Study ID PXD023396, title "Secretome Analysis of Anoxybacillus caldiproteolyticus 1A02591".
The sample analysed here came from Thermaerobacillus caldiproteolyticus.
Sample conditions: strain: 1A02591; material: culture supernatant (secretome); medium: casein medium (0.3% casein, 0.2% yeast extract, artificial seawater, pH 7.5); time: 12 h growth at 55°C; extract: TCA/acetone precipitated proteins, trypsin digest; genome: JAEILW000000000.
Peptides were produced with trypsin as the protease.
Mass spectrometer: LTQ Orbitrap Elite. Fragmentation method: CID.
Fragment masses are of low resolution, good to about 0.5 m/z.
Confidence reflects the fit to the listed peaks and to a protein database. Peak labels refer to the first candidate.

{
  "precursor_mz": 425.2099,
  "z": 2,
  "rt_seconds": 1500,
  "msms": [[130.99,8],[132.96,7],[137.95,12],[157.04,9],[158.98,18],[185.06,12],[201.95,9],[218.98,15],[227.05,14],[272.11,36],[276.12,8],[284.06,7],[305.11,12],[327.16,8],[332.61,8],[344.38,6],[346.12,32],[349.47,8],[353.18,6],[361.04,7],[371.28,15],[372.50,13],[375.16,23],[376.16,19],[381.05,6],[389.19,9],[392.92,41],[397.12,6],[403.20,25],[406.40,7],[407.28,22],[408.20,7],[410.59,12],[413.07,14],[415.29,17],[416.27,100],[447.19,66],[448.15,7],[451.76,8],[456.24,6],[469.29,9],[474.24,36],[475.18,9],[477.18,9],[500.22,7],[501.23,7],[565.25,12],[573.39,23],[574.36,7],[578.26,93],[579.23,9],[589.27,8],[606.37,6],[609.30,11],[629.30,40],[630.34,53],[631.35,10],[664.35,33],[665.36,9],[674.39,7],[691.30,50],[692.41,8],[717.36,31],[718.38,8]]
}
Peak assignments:
132.96,y(1)
376.16,y(3)
447.19,y(4)
578.26,y(5)
691.30,y(6)
346.12,y(6)++
158.98,b(2)
272.11,b(3)
403.20,b(4)
474.24,b(5)
589.27,b(6)
717.36,b(7)
674.39,y(6)-NH3
456.24,b(5)-H2O
130.99,a(2)
375.16,a(4)
416.27,precursor-H2O++
448.15,y(4) iso1
475.18,b(5) iso1
579.23,y(5) iso1
692.41,y(6) iso1
718.38,b(7) iso1
Call: SALMADKN
Certainty: confident
Modifications: none
Monoisotopic mass: 848.4062 Da
Matched intensity: 52%
Protein: Aminopeptidase (HNR31_001884, A0A7W0C037)
Protein's organism: Thermaerobacillus caldiproteolyticus
Measured neutral mass: 848.405 Da
Residues the ladder does not order: S1-A2